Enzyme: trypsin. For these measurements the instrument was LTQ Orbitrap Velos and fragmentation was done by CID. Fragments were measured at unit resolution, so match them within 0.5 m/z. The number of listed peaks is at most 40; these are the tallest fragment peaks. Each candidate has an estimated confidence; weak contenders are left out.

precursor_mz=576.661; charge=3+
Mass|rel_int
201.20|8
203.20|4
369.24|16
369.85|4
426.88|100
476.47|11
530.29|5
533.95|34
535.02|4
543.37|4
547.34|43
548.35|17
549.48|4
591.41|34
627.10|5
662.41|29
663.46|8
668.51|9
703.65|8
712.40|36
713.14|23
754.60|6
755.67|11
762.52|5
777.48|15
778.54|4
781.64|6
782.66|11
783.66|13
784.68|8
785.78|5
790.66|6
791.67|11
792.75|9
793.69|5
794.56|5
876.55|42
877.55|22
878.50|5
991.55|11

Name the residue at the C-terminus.
Arginine (R).

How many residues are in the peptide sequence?
It has 10 residues.

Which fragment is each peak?
369.24 = b1^2; 426.88 = b2^2; 476.47 = b3^2 or y4; 533.95 = b4^2; 547.34 = y5; 548.35 = y5 isotope; 591.41 = b5^2; 627.10 = b6^2; 662.41 = y6; 663.46 = y6 isotope; 668.51 = b7-H2O^2; 777.48 = y7; 778.54 = y7 isotope; 876.55 = y8; 877.55 = y8 isotope; 991.55 = y9

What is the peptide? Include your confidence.
[iTRAQ8plex]-K[iTRAQ8plex]DVDDATLSR (0.99)

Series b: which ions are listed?
b1, b2, b4, b5 and b6.

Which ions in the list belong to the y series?
y5, y6, y7, y8 and y9.